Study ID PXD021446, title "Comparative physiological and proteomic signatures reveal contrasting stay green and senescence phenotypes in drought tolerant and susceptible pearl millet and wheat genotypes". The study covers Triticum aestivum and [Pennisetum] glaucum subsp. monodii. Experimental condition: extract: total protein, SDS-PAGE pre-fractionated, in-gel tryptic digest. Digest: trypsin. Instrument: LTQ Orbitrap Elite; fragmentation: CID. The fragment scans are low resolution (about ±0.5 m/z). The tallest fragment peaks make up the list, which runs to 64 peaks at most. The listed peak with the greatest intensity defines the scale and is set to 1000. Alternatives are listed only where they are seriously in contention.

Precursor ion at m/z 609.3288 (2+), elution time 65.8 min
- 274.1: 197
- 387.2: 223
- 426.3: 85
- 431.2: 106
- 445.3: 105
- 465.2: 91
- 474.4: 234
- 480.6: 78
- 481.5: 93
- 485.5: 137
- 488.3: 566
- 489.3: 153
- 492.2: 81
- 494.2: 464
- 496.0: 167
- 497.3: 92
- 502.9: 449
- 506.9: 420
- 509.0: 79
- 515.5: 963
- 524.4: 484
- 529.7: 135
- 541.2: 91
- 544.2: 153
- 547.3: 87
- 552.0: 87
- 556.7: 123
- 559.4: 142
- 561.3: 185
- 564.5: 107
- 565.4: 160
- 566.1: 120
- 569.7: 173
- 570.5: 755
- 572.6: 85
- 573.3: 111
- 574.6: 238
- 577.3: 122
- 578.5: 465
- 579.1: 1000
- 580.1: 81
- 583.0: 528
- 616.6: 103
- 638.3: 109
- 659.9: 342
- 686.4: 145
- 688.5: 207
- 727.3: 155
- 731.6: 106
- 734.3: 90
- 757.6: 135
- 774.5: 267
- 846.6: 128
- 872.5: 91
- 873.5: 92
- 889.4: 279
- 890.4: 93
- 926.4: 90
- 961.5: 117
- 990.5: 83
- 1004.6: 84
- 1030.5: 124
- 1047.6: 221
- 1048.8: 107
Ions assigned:
mz,ion
274.1,y2
387.2,y3
488.3,y4
774.5,y6
889.4,y7
445.3,y7++
990.5,y8
496.0,y8++
1047.6,y9
524.4,y9++
872.5,y7-NH3
1030.5,y9-NH3
426.3,b5-H2O
541.2,b6-H2O
926.4,b9-H2O
489.3,y4 isotope
890.4,y7 isotope
1048.8,y9 isotope
Ranking:
* GLGTDDK[Carbamyl]TLVR, probability 0.90
Share of listed intensity explained: 26%; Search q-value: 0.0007; Measured neutral mass: 1216.643 Da